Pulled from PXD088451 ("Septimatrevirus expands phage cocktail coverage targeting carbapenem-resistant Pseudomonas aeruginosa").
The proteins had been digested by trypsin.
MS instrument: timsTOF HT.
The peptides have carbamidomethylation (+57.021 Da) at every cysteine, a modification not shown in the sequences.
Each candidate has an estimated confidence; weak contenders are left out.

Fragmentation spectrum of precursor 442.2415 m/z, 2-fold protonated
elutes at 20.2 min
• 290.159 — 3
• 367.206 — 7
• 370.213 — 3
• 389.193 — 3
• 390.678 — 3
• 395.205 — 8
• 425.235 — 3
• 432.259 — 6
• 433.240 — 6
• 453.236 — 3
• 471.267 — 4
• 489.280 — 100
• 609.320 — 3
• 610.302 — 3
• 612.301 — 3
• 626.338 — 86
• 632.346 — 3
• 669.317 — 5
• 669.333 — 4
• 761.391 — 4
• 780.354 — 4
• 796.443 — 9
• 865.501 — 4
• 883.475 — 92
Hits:
#1 SGLHGGTVR	very strong
Elemental formula: C36H62N14O12; Precursor error: +1.5 ppm; Cleavages seen: 5 of 8; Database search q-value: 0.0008; Neutral mass: 882.468 Da; Order not fixed by the main ion series: G6-R9
Explained peaks:
• 290.159 — 3 [?]
• 367.206 — 7 [?]
• 370.213 — 3 [y(7)^2+]
• 389.193 — 3 [?]
• 390.678 — 3 [?]
• 395.205 — 8 [b(4)]
• 425.235 — 3 [?]
• 432.259 — 6 [y(4)]
• 433.240 — 6 [parent-18^2+]
• 453.236 — 3 [?]
• 471.267 — 4 [y(5)-18]
• 489.280 — 100 [y(5)]
• 609.320 — 3 [?]
• 610.302 — 3 [?]
• 612.301 — 3 [?]
• 626.338 — 86 [y(6)]
• 632.346 — 3 [?]
• 669.317 — 5 [?]
• 669.333 — 4 [?]
• 761.391 — 4 [?]
• 780.354 — 4 [?]
• 796.443 — 9 [y(8)]
• 865.501 — 4 [?]
• 883.475 — 92 [parent]